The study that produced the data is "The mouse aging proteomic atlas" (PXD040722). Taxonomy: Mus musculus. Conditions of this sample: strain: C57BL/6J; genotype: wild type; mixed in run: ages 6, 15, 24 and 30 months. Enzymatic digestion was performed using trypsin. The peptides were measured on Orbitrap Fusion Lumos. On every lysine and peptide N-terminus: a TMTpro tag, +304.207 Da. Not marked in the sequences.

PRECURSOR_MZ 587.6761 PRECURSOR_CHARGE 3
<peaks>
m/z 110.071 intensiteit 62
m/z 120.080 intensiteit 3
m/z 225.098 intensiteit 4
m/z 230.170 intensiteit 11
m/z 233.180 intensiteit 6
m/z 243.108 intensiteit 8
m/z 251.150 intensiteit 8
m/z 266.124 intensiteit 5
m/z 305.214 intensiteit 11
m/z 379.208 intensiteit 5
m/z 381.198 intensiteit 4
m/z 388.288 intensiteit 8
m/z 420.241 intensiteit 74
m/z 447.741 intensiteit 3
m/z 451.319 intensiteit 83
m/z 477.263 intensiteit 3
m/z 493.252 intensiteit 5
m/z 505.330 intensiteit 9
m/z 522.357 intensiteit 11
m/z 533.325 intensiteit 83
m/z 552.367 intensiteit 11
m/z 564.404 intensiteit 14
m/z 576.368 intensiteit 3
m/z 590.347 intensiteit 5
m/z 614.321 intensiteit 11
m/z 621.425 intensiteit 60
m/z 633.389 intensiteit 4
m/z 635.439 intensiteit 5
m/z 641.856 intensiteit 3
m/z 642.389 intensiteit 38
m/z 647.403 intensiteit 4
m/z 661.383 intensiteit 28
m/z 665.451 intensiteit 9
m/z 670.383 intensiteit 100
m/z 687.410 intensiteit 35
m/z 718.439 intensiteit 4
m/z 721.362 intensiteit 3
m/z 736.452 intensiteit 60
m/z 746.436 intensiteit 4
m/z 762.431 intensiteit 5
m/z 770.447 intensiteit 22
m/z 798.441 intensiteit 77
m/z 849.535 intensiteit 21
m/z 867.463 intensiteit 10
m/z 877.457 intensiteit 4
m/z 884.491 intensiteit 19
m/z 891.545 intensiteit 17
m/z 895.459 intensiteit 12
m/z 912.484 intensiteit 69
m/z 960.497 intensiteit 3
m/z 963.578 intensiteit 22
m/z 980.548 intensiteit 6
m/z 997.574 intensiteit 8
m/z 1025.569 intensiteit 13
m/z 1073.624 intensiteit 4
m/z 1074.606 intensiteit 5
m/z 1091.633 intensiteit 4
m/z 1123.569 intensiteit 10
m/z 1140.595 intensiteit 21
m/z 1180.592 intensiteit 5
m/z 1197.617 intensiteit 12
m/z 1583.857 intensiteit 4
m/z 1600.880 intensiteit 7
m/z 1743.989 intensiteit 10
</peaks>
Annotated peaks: 451.319 y1 +K; 564.404 y2 +L; 621.425 y3 +G; 736.452 y4 +D; 849.535 y5 +L; 963.578 y6 +N; 1091.633 y7 +Q; 420.241 b1 +D; 533.325 b2 +L; 670.383 b3 +H; 798.441 b4 +Q; 912.484 b5 +N; 1025.569 b6 +L; 1140.595 b7 +D; 1197.617 b8 +G; 718.439 y4-H2O; 1073.624 y7-H2O; 1074.606 y7-NH3; 895.459 b5-NH3; 447.741 b5-H2O++; 1123.569 b7-NH3; 1180.592 b8-NH3; 505.330 a2; 642.389 a3; 770.447 a4; 884.491 a5; 997.574 a6; 243.108 internal QN; 251.150 internal LH; 266.124 internal HQ; 379.208 internal LHQ; 493.252 internal LHQN; 110.071 Imm-H; 305.214 tag ion
Rank 1: DLHQNLDGLK [confident]
PTMs: only the fixed ones | Theoretical neutral mass: 1760.0078 Da | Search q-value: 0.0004